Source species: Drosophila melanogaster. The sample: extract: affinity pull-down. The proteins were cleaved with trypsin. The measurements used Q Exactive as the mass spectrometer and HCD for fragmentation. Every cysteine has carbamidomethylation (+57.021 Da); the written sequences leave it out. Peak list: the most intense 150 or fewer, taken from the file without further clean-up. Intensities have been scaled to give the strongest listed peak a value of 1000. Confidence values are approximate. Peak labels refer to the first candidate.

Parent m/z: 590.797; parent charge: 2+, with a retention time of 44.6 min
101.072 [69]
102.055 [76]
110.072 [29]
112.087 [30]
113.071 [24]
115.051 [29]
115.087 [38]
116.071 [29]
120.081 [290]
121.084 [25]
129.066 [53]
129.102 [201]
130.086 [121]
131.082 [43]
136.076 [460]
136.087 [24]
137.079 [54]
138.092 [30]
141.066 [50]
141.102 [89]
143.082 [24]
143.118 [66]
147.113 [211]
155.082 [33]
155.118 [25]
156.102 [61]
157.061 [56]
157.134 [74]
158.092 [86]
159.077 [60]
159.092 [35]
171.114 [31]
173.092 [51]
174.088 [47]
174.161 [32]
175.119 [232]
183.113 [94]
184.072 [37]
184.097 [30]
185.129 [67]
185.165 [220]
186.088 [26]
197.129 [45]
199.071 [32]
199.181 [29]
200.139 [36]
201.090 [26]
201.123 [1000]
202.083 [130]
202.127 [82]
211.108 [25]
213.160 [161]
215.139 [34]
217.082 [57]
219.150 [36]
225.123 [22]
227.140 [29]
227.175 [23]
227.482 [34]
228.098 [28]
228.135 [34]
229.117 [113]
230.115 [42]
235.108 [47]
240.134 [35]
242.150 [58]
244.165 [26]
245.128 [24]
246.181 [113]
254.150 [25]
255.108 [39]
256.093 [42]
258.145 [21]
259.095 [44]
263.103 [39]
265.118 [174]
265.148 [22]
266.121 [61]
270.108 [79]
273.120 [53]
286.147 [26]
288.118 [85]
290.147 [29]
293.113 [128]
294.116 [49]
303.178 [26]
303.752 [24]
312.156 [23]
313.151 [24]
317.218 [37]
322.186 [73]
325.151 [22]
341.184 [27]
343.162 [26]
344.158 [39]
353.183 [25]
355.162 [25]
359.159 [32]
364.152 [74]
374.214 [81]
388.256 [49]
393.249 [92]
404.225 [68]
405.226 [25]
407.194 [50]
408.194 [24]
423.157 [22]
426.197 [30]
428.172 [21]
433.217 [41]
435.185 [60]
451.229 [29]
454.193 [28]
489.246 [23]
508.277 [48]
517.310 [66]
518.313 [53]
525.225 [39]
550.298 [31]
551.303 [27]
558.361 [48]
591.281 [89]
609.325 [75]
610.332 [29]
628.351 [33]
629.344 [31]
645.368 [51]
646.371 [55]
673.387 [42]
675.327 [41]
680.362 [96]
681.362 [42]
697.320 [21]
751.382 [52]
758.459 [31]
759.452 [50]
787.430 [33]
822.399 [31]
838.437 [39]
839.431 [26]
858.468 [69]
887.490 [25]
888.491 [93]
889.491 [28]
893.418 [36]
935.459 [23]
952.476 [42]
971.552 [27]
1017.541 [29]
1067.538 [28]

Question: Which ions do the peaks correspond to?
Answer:
147.11	y1 +K
246.18	y2 +V
393.25	y3 +F
508.28	y4 +D
609.33	y5 +T
680.36	y6 +A
838.44	y8 +SA
952.48	y9 +N
229.12	b2 +DL
343.16	b3 +N
129.10	y1-H2O
130.09	y1-NH3
211.11	b2-H2O
325.15	b3-H2O
201.12	a2
230.12	internal SAA
255.11	internal NSA-H2O
270.11	internal ATD-H2O
273.12	internal NSA
288.12	internal ATD
344.16	internal NSAA
364.15	internal TDF
435.19	internal ATDF
120.08	F immonium
121.08	F immonium 13C
202.13	a2 13C
610.33	y5 13C
681.36	y6 13C

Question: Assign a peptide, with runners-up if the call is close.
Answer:
1) DLNSAATDFVK (prob. 99%)
Looks chimeric with: YEELQITAGR (2+, m/z 590.30): y1 175.12, b2 293.11, y3 303.18, y4 404.23, y5 517.31, y6 645.37, y8 887.49